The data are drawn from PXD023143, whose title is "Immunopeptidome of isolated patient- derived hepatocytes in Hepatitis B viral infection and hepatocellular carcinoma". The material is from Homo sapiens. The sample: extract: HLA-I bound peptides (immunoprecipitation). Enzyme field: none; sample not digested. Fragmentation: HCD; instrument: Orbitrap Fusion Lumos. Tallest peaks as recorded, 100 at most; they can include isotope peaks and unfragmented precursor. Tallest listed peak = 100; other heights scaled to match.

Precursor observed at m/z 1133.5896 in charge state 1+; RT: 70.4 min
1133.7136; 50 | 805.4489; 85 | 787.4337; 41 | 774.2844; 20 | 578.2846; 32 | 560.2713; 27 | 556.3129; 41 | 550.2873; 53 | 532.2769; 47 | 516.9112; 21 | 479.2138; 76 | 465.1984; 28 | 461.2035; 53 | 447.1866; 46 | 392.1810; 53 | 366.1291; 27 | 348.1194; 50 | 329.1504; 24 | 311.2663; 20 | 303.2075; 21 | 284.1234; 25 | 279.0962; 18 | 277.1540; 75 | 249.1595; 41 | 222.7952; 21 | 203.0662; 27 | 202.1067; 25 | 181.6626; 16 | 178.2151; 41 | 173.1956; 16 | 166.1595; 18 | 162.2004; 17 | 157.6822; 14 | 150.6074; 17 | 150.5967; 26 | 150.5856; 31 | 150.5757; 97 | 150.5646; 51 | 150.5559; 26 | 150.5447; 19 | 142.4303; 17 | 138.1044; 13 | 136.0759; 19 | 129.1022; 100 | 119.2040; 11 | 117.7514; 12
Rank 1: IYDSVKVYF (prob. 99%)
PTMs: none; Calculated mass: 1132.5805 Da; Precursor error: +1.6 ppm; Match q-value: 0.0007; Source protein: Solute carrier family 25 member 3 (SLC25A3, Q00325); Protein positions: 332-340; Organism: Homo sapiens; Measured neutral mass: 1132.582 Da; Residues whose order the peaks leave open: I1-Y2, K6-V7, Y8-F9
Ions assigned: 136.0759: imm Y, 249.1595: a2, 277.1540: b2, 329.1504: y2, 348.1194: internal-YDS-H2O, 366.1291: internal-YDS, 392.1810: b3, 461.2035: b4-H2O, 465.1984: internal-YDSV, 479.2138: b4, 550.2873: a5, 556.3129: y4, 560.2713: b5-H2O, 578.2846: b5, 787.4337: b7-H2O, 805.4489: b7